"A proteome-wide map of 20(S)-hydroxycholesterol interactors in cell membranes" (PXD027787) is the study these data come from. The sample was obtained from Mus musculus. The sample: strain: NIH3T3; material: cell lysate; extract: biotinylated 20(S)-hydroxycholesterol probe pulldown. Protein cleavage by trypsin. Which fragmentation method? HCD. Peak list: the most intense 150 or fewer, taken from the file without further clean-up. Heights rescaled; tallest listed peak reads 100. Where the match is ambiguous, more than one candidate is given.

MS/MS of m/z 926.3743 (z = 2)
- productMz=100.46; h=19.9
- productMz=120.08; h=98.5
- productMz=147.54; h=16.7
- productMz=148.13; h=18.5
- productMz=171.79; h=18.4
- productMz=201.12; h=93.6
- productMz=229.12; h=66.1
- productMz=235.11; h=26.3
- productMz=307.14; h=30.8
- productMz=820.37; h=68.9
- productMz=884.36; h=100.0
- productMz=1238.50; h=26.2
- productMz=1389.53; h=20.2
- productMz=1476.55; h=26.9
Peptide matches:
1. EVFSSSDTDPDM[+15.9949]AFC[+57.0215]K - probable, 90%
Formula: C77H114N18O31S2
Monoisotopic mass: 1850.7339 Da
Bond coverage: 5 of 15
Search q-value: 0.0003
Species: Mus musculus
Stretches of unproven order: E1-V2, S5-D9, P10-F14, C15-K16
Peak identities:
ion	m/z
F immonium	120.08
a2	201.12
b2	229.12
int(FS)	235.11
y2	307.14
y7-CH4SO	820.37
y7	884.36
y11-CH4SO	1238.50
y12	1389.53
y13	1476.55